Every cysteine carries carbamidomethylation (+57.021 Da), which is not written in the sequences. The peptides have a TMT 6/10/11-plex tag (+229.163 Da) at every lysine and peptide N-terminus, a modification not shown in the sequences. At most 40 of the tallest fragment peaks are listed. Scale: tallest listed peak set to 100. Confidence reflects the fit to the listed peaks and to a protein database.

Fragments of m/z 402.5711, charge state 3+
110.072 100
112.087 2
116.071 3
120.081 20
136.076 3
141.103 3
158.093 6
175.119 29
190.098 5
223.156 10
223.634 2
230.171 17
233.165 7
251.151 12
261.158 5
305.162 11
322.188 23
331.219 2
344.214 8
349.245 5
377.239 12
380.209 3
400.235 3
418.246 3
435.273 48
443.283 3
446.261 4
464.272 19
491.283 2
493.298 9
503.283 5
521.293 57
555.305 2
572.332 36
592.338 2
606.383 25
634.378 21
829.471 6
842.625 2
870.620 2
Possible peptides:
1) FSGLHLFR | 0.99
Modified residues: only the fixed ones
Elemental formula: C55[13C]4H89N14[15N]O12
Bonds covered: 7 of 7
Species: Homo sapiens
Residues whose order the peaks leave open: none
Peak labels: 175.12 [y1] | 322.19 [y2] | 435.27 [y3] | 572.33 [y4] | 829.47 [y7] | 377.24 [b1] | 464.27 [b2] | 521.29 [b3] | 634.38 [b4] | 158.09 [y1-NH3] | 305.16 [y2-NH3] | 418.25 [y3-NH3] | 555.31 [y4-NH3] | 446.26 [b2-H2O] | 503.28 [b3-H2O] | 349.25 [a1] | 493.30 [a3] | 606.38 [a4] | 223.16 [internal LH-CO] | 233.17 [internal LF-CO] | 251.15 [internal LH] | 261.16 [internal LF] | 110.07 [Imm-H] | 112.09 [Imm-R-NH3] | 120.08 [Imm-F] | 230.17 [tag ion]

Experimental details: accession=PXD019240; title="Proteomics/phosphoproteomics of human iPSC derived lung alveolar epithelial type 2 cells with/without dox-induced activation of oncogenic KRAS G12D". Organism: Homo sapiens. The sample: strain: iPSC line with NKX2-1 GFP and SFTPC tdTomato reporters; material: iPSC-derived alveolar epithelial type 2 cells; genotype: doxycycline-inducible KRAS G12D in AAVS1; extract: whole proteome; tmt mix: doxycycline vs vehicle. Peptides were produced with trypsin as the protease. The experiment used Q Exactive HF-X as its mass spectrometer. The software merged each recognised isotope cluster into one peak at charge 1.